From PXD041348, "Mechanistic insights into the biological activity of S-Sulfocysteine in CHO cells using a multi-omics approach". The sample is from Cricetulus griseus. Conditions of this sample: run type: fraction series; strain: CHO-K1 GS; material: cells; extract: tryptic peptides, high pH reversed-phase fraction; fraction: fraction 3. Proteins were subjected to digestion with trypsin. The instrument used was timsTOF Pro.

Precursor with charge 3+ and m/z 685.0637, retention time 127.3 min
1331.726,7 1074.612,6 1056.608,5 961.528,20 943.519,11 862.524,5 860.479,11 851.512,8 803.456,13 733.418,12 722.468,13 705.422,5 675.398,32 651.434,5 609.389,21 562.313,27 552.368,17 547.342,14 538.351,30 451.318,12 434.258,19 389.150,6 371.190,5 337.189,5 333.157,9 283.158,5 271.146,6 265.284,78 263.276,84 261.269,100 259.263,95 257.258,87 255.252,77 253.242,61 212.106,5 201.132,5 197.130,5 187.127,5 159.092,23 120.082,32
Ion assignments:
  451.318 y1+
  538.351 y2+
  609.389 y3+
  722.468 y4+
  851.512 y5+
  434.258 b1+
  562.313 b2+
  675.398 b3+
  803.456 b4+
  860.479 b5+
  961.528 b6+
  1074.612 b7+
  1331.726 b9+
  943.519 b6-H2O+
  1056.608 b7-H2O+
  371.190 internal LQE
Putative peptide: [TMTpro]-EQLQGTLQELASK[TMTpro]
Est. probability: 0.99
Chemical formula: C77[13C]14H155N19[15N]4O29; Calculated monoisotopic mass: 2052.1712 Da; Precursor error: -0.9 ppm; Measured neutral mass: 2052.169 Da